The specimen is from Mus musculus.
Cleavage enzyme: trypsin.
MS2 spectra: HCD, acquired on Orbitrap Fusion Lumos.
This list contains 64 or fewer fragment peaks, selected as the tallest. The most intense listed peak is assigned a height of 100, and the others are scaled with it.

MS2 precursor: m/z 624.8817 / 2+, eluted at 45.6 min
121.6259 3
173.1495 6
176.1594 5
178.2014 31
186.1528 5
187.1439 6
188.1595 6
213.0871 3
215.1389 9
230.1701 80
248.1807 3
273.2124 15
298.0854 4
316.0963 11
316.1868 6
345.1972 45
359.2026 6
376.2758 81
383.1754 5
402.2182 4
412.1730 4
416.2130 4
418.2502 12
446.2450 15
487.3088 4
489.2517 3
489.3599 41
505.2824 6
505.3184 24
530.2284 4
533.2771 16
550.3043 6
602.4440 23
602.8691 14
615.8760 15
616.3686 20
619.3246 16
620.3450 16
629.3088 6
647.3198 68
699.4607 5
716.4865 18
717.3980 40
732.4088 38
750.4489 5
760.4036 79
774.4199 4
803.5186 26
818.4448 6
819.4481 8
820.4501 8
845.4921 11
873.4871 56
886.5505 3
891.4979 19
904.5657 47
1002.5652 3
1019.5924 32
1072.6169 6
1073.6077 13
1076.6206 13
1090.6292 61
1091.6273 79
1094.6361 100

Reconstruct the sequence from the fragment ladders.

Neutral precursor mass: 1247.749 Da, from m/z 624.8817 at charge 2+.

Take water plus a proton (19.018) as the start and read the y series from the C-terminus:
y1 376.2758: +357.2580 = K(+229.16)
y2 489.3599: +113.0841 = L/I
y3 602.4440: +113.0841 = L/I
y4 716.4865: +114.0425 = N
y5 803.5186: +87.0321 = S
y6 904.5657: +101.0471 = T
Subtract the last y ion from the whole peptide (MH+): 344.19 = D with the terminal +229.16

b ions, from the N-terminus, starting at a proton (1.007):
b1 345.1972: +344.1899 = D with the terminal +229.16
b2 446.2450: +101.0478 = T
b3 533.2771: +87.0321 = S
b4 647.3198: +114.0427 = N
b5 760.4036: +113.0838 = L/I
b6 873.4871: +113.0835 = L/I
Step from the final b ion to the whole peptide (MH+ - H2O): 357.26 = K(+229.16)

Matched peptide: (+229.16)-DTSNLLK(+229.16). Calculated mass: 1247.749 Da. The masses do not tell L from I, so that choice is not read from the ladders.

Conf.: secure, 99%
Annotated peaks: 230.1701 (intact tag), 345.1972 (b1), 376.2758 (y1), 416.2130 (int. TSNL), 418.2502 (a2), 446.2450 (b2), 489.3599 (y2), 505.2824 (a3), 533.2771 (b3), 602.4440 (y3), 615.8760 (prec-H2O++), 616.3686 (prec-NH3++), 619.3246 (a4), 629.3088 (b4-H2O), 647.3198 (b4), 699.4607 (y4-NH3), 716.4865 (y4), 732.4088 (a5), 760.4036 (b5), 803.5186 (y5), 845.4921 (a6), 873.4871 (b6), 886.5505 (y6-H2O), 904.5657 (y6)